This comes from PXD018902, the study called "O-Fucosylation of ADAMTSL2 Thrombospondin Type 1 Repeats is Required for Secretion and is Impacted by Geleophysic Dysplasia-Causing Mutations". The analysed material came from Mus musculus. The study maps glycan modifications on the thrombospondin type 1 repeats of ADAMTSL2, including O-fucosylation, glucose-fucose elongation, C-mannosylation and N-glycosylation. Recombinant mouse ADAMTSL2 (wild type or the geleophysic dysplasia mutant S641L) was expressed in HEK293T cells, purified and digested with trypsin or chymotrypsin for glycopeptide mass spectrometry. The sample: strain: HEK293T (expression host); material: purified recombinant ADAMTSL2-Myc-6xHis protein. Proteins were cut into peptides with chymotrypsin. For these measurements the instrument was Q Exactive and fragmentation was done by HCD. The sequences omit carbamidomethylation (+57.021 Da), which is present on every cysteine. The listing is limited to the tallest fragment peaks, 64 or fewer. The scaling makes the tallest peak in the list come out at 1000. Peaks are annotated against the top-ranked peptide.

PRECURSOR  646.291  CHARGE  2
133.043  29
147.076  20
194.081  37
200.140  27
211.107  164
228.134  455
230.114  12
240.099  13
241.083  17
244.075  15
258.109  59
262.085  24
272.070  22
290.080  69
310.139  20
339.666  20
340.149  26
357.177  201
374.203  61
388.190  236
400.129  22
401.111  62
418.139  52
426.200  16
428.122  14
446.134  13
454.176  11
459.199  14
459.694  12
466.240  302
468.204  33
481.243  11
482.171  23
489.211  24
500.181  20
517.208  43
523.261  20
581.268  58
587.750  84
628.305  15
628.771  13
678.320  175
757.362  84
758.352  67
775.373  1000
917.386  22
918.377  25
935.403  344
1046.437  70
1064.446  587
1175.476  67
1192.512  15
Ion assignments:
- Imm-C(cam), 133.043
- a2, 200.140
- b2-NH3, 211.107
- b2, 228.134
- internal QE-CO, 230.114
- internal QE-H2O, 240.099
- internal QE, 258.109
- internal EC-CO, 262.085
- internal EC-H2O, 272.070
- internal EC, 290.080
- internal PPD, 310.139
- y6 2+, 339.666
- b3-NH3, 340.149
- b3, 357.177
- y7 2+, 388.190
- internal QEC-H2O, 400.129
- internal QEC, 418.139
- y8-H2O 2+, 459.199
- y8-NH3 2+, 459.694
- y4, 466.240
- y8 2+, 468.204
- a4, 489.211
- b4-NH3, 500.181
- b4, 517.208
- internal PPDGR, 523.261
- y5, 581.268
- y10-H2O 2+, 587.750
- y6, 678.320
- y7-H2O, 757.362
- y7-NH3, 758.352
- y7, 775.373
- y8-H2O, 917.386
- y8-NH3, 918.377
- y8, 935.403
- y9-H2O, 1046.437
- y9, 1064.446
- y10-NH3, 1175.476
- y10, 1192.512
Putative IDs:
1. VQECPPDGRSF	0.99
Formula: C54H82N16O19S
Intensity explained: 93%
Backbone bonds with an ion: 7 of 10
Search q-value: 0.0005
Protein match: ADAMTS-like protein 2 (Adamtsl2, Q7TSK7)
Location: 102-112
Stretches of unproven order: G8-F11